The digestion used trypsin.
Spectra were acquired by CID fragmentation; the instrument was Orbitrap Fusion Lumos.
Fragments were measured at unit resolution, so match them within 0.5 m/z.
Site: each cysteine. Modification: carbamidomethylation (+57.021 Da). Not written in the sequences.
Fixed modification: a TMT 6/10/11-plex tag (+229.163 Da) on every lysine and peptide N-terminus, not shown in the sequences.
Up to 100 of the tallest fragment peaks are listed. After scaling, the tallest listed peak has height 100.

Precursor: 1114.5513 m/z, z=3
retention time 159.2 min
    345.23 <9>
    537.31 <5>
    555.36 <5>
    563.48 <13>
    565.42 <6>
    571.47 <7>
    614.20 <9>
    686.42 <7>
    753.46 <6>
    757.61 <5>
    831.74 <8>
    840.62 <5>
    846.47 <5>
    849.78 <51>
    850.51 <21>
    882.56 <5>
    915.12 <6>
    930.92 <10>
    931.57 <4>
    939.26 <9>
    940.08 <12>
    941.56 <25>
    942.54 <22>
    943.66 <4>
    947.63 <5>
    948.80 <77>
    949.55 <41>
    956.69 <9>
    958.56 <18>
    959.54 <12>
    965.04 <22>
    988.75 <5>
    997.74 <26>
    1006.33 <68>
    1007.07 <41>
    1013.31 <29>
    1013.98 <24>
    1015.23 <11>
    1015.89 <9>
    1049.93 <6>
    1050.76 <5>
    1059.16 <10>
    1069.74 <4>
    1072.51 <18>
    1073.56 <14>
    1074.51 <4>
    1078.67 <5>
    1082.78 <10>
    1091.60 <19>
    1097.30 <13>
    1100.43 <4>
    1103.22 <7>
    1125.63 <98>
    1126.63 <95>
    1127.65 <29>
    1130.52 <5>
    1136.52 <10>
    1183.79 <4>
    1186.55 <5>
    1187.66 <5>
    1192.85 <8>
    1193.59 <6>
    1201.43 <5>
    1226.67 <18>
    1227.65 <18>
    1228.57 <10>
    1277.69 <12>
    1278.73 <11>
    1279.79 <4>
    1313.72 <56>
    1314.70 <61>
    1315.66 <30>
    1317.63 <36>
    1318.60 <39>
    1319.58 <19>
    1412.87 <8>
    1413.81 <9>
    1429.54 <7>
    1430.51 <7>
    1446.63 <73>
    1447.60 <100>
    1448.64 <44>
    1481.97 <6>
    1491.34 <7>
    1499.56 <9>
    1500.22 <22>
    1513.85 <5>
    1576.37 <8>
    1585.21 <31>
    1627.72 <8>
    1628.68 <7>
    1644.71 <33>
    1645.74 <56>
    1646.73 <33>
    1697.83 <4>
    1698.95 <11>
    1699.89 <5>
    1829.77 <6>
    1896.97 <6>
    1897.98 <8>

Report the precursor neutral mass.
From (m/z − 1.00728) × 3 we get 3340.632 Da.

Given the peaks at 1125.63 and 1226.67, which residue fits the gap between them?
Measured gap 101.04 versus residue mass 101.05: a match to threonine (T).

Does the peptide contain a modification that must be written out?
None to report.

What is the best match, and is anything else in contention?
DPSSNDINGGMEPTPSTVSTPSPSADLLGLR, confident

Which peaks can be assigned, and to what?
345.23 = y3 or b1 | 563.48 = y11++ | 571.47 = y5 | 686.42 = y6 | 840.62 = y17-H2O++ | 849.78 = y17++ | 915.12 = b16++ | 941.56 = y9 | 948.80 = y19++ | 956.69 = b17-H2O++ | 958.56 = b7 | 959.54 = b7 isotope | 1013.31 = y20++ | 1015.23 = b18++ | 1069.74 = y21-H2O++ | 1072.51 = b8 | 1073.56 = b8 isotope | 1078.67 = y21++ | 1125.63 = y11 | 1183.79 = y24-H2O++ | 1186.55 = b10 | 1192.85 = y24++ | 1226.67 = y12 | 1313.72 = y13 | 1317.63 = b11 | 1412.87 = y14 | 1413.81 = y14 isotope | 1429.54 = b12-NH3 | 1430.51 = b12-NH3 isotope | 1446.63 = b12 | 1499.56 = y30++ or b28++ | 1513.85 = y15 | 1627.72 = b14-NH3 | 1628.68 = b14-NH3 isotope | 1644.71 = b14 | 1697.83 = y17

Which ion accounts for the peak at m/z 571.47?
m/z 571.47, ion y5, the last 5 residues (LLGLR), charge 1+.